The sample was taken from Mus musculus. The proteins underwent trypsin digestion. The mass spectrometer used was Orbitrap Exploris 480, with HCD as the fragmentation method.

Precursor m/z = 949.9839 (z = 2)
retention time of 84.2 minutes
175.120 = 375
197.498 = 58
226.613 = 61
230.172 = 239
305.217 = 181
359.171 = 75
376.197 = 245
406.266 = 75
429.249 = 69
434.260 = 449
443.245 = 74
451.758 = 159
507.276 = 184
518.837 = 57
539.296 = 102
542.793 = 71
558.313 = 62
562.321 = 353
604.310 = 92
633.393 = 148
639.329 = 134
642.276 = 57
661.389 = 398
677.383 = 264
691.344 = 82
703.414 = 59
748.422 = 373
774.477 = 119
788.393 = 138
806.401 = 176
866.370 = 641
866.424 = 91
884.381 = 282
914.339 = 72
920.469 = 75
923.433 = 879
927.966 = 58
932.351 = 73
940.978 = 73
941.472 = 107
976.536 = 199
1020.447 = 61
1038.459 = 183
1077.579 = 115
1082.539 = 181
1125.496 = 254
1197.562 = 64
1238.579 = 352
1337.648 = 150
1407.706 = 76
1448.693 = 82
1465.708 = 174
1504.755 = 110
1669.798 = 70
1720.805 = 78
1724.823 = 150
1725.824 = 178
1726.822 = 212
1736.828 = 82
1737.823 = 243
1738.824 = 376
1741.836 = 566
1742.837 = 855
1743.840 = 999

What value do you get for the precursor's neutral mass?
1897.953 Da = 2 × (m/z − 1.00728).

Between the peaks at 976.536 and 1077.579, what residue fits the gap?
The gap amounts to 101.043; the matching residue is threonine (T) at residue mass 101.048.

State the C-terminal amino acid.
R (arginine).

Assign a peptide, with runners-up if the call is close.
[TMTpro]-EQVLSDTMSVENSR (prob. 99%)

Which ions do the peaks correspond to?
175.120	y1
305.217	intact tag
359.171	y3-NH3
376.197	y3
406.266	a1
434.260	b1
562.321	b2
604.310	y5
633.393	a3
661.389	b3
691.344	y6
774.477	b4
923.433	y8
940.978	precursor-H2O²⁺
941.472	precursor-NH3²⁺
976.536	b6
1020.447	y9-H2O
1038.459	y9
1077.579	b7
1125.496	y10
1238.579	y11
1337.648	y12
1448.693	y13-NH3
1465.708	y13
Further peaks fit a co-eluting peptide: [TMTpro]-ETAAAHQASSSPPIDAATAEPYGFR [z=3] - y5 639.329, b4 677.383, b5 748.422, y10 1082.539, y11 1197.562, y13 1407.706, y14 1504.755